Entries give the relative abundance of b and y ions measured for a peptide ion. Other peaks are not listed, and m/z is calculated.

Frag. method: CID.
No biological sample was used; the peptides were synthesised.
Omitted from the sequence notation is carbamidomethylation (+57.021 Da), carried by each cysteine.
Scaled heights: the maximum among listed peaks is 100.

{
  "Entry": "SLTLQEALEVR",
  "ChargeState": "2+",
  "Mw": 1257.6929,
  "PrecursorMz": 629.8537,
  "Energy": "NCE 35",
  "mass_to_charge": [201.123, 274.187, 302.171, 403.230, 415.255, 422.730, 479.272, 516.314, 529.796, 543.314, 586.338, 587.351, 672.356, 716.394, 743.393, 844.452, 856.477, 957.536, 985.520, 1058.584, 1084.589],
  "int": [6, 37, 18, 80, 11, 14, 6, 49, 78, 19, 4, 51, 16, 77, 19, 100, 29, 30, 21, 41, 27],
  "annotation": ["b2", "y2", "b3", "y3", "b4", "y7++", "y8++", "y4", "y9++", "b5", "y10++", "y5", "b6", "y6", "b7", "y7", "b8", "y8", "b9", "y9", "b10"]
}

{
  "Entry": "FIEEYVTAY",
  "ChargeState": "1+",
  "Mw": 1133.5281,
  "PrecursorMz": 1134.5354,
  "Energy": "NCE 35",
  "mass_to_charge": [519.245, 616.298, 682.308, 745.340, 781.377, 882.424, 953.461],
  "int": [2, 1, 7, 2, 26, 17, 100],
  "annotation": ["b4", "y5", "b5", "y6", "b6", "b7", "b8"]
}

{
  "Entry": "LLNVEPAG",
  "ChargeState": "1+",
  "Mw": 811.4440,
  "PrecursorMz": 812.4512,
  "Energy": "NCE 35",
  "mass_to_charge": [244.129, 341.218, 373.172, 440.287, 569.329, 586.283, 666.382, 737.419],
  "int": [4, 7, 7, 5, 100, 4, 5, 15],
  "annotation": ["y3", "b3", "y4", "b4", "b5", "y6", "b6", "b7"]
}

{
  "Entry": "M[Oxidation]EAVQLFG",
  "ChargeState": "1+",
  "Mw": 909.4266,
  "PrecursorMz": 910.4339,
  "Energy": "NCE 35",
  "mass_to_charge": [348.122, 447.191, 464.250, 563.319, 575.249, 688.333, 835.402],
  "int": [4, 5, 6, 2, 9, 48, 100],
  "annotation": ["b3", "b4", "y4", "y5", "b5", "b6", "b7"]
}

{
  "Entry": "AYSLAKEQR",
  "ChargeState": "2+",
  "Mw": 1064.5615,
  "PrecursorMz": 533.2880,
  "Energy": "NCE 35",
  "mass_to_charge": [175.119, 235.108, 280.661, 303.178, 316.180, 322.140, 372.722, 416.238, 432.220, 435.224, 446.232, 497.769, 506.261, 560.315, 631.352, 634.356, 744.436, 763.398, 831.468, 891.457],
  "int": [5, 12, 2, 56, 9, 18, 13, 100, 31, 4, 1, 28, 9, 48, 76, 3, 24, 36, 56, 4],
  "annotation": ["y1", "b2", "y4++", "y2", "y5++", "b3", "y6++", "y7++", "y3", "b4", "b8++", "y8++", "b5", "y4", "y5", "b6", "y6", "b7", "y7", "b8"]
}

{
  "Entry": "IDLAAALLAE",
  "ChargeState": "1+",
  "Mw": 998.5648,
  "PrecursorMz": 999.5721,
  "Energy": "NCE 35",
  "mass_to_charge": [413.239, 484.277, 516.303, 555.314, 587.340, 668.398, 771.461, 781.482, 852.519, 886.488],
  "int": [3, 2, 3, 18, 1, 63, 1, 88, 100, 3],
  "annotation": ["b4", "b5", "y5", "b6", "y6", "b7", "y8", "b8", "b9", "y9"]
}

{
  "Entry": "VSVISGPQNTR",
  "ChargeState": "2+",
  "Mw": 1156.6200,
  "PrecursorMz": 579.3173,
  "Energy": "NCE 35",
  "mass_to_charge": [187.108, 276.167, 286.176, 380.191, 390.210, 399.260, 436.733, 486.292, 529.783, 543.314, 615.321, 672.342, 759.374, 768.425, 872.458, 882.468, 971.527, 983.516],
  "int": [2, 4, 12, 4, 4, 18, 9, 36, 4, 12, 31, 79, 100, 2, 31, 3, 5, 1],
  "annotation": ["b2", "y2", "b3", "y7++", "y3", "b4", "y8++", "b5", "y10++", "b6", "y5", "y6", "y7", "b8", "y8", "b9", "y9", "b10"]
}

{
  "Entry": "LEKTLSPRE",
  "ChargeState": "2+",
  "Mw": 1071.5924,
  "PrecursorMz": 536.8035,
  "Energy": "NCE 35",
  "mass_to_charge": [243.134, 293.184, 336.700, 351.693, 371.229, 401.214, 415.740, 463.277, 472.277, 480.261, 488.246, 585.361, 601.330, 672.393, 702.378, 830.473],
  "int": [10, 7, 1, 1, 14, 15, 100, 8, 33, 10, 42, 16, 49, 6, 86, 19],
  "annotation": ["b2", "b5++", "b6++", "y6++", "b3", "y3", "y7++", "b8++", "b4", "y8++", "y4", "b5", "y5", "b6", "y6", "y7"]
}

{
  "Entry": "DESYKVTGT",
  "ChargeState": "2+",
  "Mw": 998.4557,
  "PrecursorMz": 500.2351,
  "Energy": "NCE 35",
  "mass_to_charge": [177.087, 245.077, 278.135, 332.109, 377.203, 378.200, 412.195, 440.706, 442.722, 505.298, 623.267, 668.361, 722.336, 755.393, 823.383, 880.405],
  "int": [6, 49, 4, 13, 4, 1, 3, 11, 1, 4, 4, 21, 21, 100, 24, 13],
  "annotation": ["y2", "b2", "y3", "b3", "y4", "y7++", "b7++", "b8++", "y8++", "y5", "b5", "y6", "b6", "y7", "b7", "b8"]
}